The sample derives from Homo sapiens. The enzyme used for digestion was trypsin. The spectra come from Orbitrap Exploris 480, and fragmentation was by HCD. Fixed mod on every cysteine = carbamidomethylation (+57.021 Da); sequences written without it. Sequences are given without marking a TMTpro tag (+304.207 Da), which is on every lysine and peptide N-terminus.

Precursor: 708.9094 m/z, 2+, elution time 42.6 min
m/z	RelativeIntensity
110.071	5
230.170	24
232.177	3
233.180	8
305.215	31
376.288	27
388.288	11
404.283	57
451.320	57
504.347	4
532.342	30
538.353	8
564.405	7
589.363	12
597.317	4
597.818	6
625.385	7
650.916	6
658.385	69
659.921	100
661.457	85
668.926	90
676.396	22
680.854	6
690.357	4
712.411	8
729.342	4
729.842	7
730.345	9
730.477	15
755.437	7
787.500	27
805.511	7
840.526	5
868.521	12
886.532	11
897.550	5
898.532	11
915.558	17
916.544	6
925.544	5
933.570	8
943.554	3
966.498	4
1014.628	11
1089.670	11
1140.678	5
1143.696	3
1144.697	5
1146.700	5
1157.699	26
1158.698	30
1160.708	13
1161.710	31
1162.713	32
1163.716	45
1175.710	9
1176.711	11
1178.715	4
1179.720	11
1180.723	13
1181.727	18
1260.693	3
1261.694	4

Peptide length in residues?
Length: 7 residues.

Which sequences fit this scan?
#1 VQGS(+79.97)PLK: 0.99

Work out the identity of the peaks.
y1+ +K (451.320), y2+ +L (564.405), y3+ +P (661.457), b1+ +V (404.283), b2+ +Q (532.342), b3+ +G (589.363), b6+ +S(+79.97)PL (966.498), y4-H3PO4+ (730.477), y5-H3PO4+ (787.500), y6-H3PO4+ (915.558), b4-H3PO4+ (658.385), b5-H3PO4+ (755.437), b6-H3PO4+ (868.521), a1+ (376.288), a2+ (504.347), p-H3PO4++ (659.921), cleaved tag (305.215)